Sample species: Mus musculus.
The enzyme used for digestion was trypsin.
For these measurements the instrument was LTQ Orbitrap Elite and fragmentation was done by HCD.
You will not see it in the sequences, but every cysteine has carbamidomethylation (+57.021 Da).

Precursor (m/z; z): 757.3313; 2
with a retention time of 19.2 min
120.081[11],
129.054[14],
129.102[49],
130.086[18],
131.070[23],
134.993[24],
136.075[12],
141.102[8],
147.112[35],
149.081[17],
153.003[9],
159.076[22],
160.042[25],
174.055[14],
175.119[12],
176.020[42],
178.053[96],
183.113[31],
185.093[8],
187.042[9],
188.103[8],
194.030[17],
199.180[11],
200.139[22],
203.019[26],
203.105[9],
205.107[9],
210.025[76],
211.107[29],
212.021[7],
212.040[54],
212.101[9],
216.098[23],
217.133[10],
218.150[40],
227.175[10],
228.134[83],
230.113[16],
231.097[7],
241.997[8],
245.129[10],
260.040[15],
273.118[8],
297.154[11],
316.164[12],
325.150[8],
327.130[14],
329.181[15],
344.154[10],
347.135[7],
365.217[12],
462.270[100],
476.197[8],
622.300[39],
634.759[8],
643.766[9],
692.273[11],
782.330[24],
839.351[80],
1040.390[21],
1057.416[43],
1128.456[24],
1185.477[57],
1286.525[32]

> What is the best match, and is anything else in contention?
LNTGAW[Dioxidation]GCCPFAK (confidence 0.90)

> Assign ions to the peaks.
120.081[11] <immonium F>,
129.054[14] <?>,
129.102[49] <y1-H2O>,
130.086[18] <y1-NH3>,
131.070[23] <?>,
134.993[24] <?>,
136.075[12] <?>,
141.102[8] <?>,
147.112[35] <y1>,
149.081[17] <?>,
153.003[9] <?>,
159.076[22] <int. TG>,
160.042[25] <?>,
174.055[14] <?>,
175.119[12] <?>,
176.020[42] <?>,
178.053[96] <?>,
183.113[31] <?>,
185.093[8] <?>,
187.042[9] <?>,
188.103[8] <int. NT-CO>,
194.030[17] <?>,
199.180[11] <?>,
200.139[22] <a2>,
203.019[26] <?>,
203.105[9] <?>,
205.107[9] <?>,
210.025[76] <?>,
211.107[29] <b2-NH3>,
212.021[7] <?>,
212.040[54] <?>,
212.101[9] <int. TGA-H2O>,
216.098[23] <int. NT>,
217.133[10] <int. PF-CO>,
218.150[40] <y2>,
227.175[10] <?>,
228.134[83] <b2>,
230.113[16] <int. TGA>,
231.097[7] <?>,
241.997[8] <?>,
245.129[10] <int. PF>,
260.040[15] <?>,
273.118[8] <int. NTG>,
297.154[11] <?>,
316.164[12] <int. PFA>,
325.150[8] <?>,
327.130[14] <?>,
329.181[15] <b3>,
344.154[10] <int. NTGA>,
347.135[7] <int. GAW[Dioxidation]>,
365.217[12] <y3>,
462.270[100] <y4>,
476.197[8] <int. CPFA>,
622.300[39] <y5>,
634.759[8] <y11-H2O²⁺>,
643.766[9] <y11²⁺>,
692.273[11] <y12-NH3²⁺>,
782.330[24] <y6>,
839.351[80] <y7>,
1040.390[21] <y8-NH3>,
1057.416[43] <y8>,
1128.456[24] <y9>,
1185.477[57] <y10>,
1286.525[32] <y11>

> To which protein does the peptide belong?
Progranulin (Grn, P28798), residues 297 to 309.

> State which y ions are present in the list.
y1, y2, y3, y4, y5, y6, y7, y8, y9, y10 and y11.

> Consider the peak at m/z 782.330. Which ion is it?
m/z: 782.330 | Ion: y6 | Description: the last 6 residues (CCPFAK), charge 1+

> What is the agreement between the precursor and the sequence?
The calculated value is m/z 757.3318, and the resulting error is -0.6 ppm.